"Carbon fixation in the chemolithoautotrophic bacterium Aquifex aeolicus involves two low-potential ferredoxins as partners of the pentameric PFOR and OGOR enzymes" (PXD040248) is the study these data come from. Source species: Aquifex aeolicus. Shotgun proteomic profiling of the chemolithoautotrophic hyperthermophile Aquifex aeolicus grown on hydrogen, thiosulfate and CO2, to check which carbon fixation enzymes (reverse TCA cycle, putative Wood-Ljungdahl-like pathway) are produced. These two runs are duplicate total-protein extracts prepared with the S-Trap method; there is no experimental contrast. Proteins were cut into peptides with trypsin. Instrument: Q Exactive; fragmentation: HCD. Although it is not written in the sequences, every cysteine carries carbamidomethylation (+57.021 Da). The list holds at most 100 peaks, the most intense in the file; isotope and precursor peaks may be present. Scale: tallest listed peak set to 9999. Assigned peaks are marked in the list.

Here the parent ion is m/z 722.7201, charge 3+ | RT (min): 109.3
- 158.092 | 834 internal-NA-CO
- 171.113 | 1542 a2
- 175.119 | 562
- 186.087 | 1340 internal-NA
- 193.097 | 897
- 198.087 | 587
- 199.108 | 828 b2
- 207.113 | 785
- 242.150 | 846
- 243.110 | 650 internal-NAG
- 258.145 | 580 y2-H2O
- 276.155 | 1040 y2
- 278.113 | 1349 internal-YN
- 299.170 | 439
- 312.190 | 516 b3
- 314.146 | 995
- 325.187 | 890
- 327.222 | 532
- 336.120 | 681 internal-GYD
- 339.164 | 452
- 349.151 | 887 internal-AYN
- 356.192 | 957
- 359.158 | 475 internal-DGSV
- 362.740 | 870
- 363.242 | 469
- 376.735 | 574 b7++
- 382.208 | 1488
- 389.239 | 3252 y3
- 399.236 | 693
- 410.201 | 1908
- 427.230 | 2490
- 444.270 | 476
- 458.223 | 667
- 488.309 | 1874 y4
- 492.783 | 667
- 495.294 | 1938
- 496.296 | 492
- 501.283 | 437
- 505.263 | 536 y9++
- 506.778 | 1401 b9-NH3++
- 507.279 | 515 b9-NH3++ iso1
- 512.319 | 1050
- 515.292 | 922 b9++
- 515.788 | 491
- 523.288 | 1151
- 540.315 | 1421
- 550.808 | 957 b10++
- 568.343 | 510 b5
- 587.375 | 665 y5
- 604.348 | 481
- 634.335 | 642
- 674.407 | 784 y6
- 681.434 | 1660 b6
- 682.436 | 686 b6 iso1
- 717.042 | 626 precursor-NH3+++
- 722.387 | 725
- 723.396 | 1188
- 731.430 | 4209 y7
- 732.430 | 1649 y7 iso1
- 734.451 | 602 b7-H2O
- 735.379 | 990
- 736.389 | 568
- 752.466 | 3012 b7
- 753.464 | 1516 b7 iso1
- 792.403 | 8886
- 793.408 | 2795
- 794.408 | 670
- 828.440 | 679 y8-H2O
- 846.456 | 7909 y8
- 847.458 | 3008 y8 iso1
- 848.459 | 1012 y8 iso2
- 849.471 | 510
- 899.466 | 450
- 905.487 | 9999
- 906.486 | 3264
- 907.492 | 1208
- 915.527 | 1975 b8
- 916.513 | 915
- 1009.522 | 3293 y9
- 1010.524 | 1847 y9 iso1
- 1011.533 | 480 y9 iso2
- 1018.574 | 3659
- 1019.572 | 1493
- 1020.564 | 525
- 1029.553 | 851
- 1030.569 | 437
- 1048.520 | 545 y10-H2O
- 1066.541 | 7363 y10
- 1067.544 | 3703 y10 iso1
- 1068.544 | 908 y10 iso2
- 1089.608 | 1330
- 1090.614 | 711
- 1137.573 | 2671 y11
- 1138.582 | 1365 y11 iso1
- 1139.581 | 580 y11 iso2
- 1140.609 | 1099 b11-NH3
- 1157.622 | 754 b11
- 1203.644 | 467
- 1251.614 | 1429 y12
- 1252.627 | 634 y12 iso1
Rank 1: TPLKQIAYNAGYDGSVVLEK
Posterior probability: 0.99
Other possibilities: none
Modifications: none
Monoisotopic mass: 2165.1368 Da
Precursor mass error: +0.8 ppm
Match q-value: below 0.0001
Taxon: Aquifex aeolicus
Observed mass: 2165.138 Da
Further peaks fit a co-eluting peptide: LGANAILGTSMAVAR [z=2] - y1 175.119, b3 242.150, b4 356.192, b5 427.230, b6 540.315, y6 634.335, y7 735.379, y8 792.403, y9 905.487, y10 1018.574, y11 1089.608, y12 1203.644